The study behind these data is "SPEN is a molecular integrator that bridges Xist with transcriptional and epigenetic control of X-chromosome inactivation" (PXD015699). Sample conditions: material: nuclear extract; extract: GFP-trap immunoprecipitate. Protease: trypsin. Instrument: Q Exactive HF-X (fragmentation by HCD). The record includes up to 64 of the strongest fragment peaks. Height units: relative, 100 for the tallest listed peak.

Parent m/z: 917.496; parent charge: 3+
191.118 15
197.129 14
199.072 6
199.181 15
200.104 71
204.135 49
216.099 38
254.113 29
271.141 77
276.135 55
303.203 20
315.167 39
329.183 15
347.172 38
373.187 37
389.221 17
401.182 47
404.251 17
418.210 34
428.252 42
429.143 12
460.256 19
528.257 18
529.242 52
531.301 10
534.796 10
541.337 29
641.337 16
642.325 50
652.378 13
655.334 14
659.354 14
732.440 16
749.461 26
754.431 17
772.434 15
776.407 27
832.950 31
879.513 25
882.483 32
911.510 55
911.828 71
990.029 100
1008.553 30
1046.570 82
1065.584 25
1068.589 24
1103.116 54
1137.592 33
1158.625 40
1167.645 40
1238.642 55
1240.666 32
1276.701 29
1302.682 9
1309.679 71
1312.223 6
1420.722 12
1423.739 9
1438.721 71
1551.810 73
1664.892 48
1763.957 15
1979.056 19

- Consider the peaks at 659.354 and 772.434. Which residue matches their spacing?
  The peaks are 113.080 apart, matching leucine or isoleucine (L/I) with residue mass 113.084.

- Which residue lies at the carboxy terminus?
  Lysine [K].

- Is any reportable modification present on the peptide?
  Negative.

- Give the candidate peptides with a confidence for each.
  - QAAFQLISQVILEATEEFRATTVGK	very strong, 99%

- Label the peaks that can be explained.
  204.135 [y2], 303.203 [y3], 404.251 [y4], 732.440 [y7], 879.513 [y8], 1008.553 [y9], 1137.592 [y10], 1238.642 [y11], 1309.679 [y12], 1438.721 [y13], 1551.810 [y14], 776.407 [y14++], 1664.892 [y15], 832.950 [y15++], 1763.957 [y16], 882.483 [y16++], 1979.056 [y18], 990.029 [y18++], 1046.570 [y19++], 1103.116 [y20++], 200.104 [b2], 271.141 [b3], 418.210 [b4], 659.354 [b6], 772.434 [b7], 1302.682 [b24++], 1420.722 [y13-H2O], 1158.625 [y21-NH3++], 254.113 [b3-NH3], 401.182 [b4-NH3], 528.257 [b5-H2O], 529.242 [b5-NH3], 641.337 [b6-H2O], 642.325 [b6-NH3], 754.431 [b7-H2O], 1068.589 [b10-H2O], 911.828 [precursor-NH3+++], 216.099 [internal SQ], 276.135 [internal FQ], 315.167 [internal SQV], 329.183 [internal ISQ], 347.172 [internal AFQ], 389.221 [internal FQL], 428.252 [internal ISQV], 460.256 [internal AFQL]

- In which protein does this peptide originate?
  A-kinase anchor protein 1, mitochondrial (Akap1, O08715), residues 308 to 332.

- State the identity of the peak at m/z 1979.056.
  Peak m/z 1979.056 -> y18: the last 18 residues (SQVILEATEEFRATTVGK), charge 1+.